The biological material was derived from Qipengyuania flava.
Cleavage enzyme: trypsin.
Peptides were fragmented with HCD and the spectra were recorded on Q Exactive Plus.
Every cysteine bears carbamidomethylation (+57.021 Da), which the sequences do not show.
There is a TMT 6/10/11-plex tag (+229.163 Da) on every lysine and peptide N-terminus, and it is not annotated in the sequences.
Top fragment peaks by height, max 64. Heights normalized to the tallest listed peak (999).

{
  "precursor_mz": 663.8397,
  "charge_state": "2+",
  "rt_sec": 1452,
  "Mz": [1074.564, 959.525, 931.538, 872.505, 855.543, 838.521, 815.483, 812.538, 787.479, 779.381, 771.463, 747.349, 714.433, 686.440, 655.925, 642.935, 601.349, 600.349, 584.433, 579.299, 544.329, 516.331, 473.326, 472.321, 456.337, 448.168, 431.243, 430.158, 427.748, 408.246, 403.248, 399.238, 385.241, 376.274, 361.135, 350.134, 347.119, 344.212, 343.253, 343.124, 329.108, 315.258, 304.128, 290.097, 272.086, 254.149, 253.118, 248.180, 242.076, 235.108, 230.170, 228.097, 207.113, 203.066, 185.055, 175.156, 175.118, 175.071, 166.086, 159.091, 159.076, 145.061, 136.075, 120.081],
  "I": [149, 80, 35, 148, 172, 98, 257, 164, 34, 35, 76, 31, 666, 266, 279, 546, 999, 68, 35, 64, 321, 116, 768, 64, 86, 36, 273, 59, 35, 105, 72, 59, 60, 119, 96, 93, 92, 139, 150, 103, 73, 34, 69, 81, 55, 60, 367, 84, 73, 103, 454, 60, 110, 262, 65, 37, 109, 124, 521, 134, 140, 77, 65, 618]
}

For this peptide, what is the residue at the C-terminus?
F, phenylalanine.

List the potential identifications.
NSLGLTGSDSF
Assignment confidence: very strong

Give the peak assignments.
166.086 → y(1)+
253.118 → y(2)+
344.212 → b(1)+
431.243 → b(2)+
544.329 → b(3)+
601.349 → b(4)+
714.433 → b(5)+
815.483 → b(6)+
872.505 → b(7)+
1074.564 → b(9)+
235.108 → y(2)-H2O+
350.134 → y(3)-H2O+
403.248 → a(2)+
516.331 → a(3)+
686.440 → a(5)+
145.061 → internal-GS
159.076 → internal-TG
175.071 → internal-SD-CO
185.055 → internal-SD-H2O
203.066 → internal-SD
272.086 → internal-SDS-H2O
290.097 → internal-SDS
347.119 → internal-GSDS
361.135 → internal-TGSD
385.241 → internal-LGLT
120.081 → immonium F
230.170 → tag ion

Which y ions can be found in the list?
y1 and y2.

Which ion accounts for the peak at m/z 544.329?
mz=544.329; ion=b(3)+; description=the first 3 residues (NSL), charge 1+

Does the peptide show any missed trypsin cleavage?
No, none.

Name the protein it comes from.
Aconitate hydratase (acnA, A0A5P6N9M9), residues 822 to 832; it is shared, with other genes numbering 1.